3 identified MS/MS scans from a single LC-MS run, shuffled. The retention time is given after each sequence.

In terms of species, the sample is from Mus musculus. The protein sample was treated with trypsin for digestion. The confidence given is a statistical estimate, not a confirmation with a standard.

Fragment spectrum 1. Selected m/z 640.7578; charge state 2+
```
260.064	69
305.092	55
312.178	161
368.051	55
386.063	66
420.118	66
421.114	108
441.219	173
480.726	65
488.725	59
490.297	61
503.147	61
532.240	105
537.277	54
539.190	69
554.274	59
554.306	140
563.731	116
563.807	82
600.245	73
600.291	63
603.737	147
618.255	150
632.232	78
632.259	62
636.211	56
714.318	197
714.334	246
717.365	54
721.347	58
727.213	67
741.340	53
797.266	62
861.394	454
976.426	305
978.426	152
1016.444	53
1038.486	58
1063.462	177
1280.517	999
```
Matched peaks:
y2 312.178
y3 441.219
y4 554.306
y5 714.334
y6 861.394
y7 976.426
y7 2+ 488.725
y8 1063.462
y8 2+ 532.240
b2 305.092
b3 420.118
b5 727.213
y4-NH3 537.277
prec 1280.517
Candidate: [Carbamidomethyl]-C[Carbamidomethyl]SDFC[Carbamidomethyl]IEHR
Certainty: 90%
RT: 5.9 min

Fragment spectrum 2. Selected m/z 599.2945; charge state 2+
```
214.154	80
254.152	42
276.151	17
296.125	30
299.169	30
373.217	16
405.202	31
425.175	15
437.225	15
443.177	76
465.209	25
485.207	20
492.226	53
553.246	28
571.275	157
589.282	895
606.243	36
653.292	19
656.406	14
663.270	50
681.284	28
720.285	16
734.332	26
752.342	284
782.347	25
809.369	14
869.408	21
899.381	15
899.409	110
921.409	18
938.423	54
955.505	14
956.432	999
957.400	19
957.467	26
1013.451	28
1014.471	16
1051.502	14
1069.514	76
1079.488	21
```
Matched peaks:
y2 276.151
y3 405.202
y4 492.226
y5 589.282
y6 752.342
y7 899.409
y8 956.432
y9 1069.514
b3 299.169
y5-H2O 571.275
y6-H2O 734.332
y8-H2O 938.423
y9-H2O 1051.502
a2 214.154
PSEE internal 443.177
GFYP internal 465.209
Candidate: [Carbamidomethyl]-AIGFYPSEEK
Certainty: 90%
RT: 8.7 min

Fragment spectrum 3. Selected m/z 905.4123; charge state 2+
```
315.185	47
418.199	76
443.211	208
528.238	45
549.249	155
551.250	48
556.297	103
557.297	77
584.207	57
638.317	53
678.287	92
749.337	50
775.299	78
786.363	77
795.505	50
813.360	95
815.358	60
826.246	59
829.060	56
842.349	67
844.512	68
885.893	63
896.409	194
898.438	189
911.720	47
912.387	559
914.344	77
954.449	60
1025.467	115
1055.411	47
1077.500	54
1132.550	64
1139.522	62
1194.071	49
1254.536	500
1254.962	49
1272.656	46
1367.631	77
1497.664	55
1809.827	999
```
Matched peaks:
y3 418.199
y4 549.249
y5 678.287
y7 912.387
y8 1025.467
y9 1139.522
y10 1254.536
y11 1367.631
y13 2+ 813.360
b4 443.211
b5 556.297
b8 898.438
b10 1132.550
prec-H2O 2+ 896.409
prec 1809.827
b5 13C 557.297
Candidate: IAEEIN[Deamidated]NIAYEMENR
Certainty: 95%
RT: 11.2 min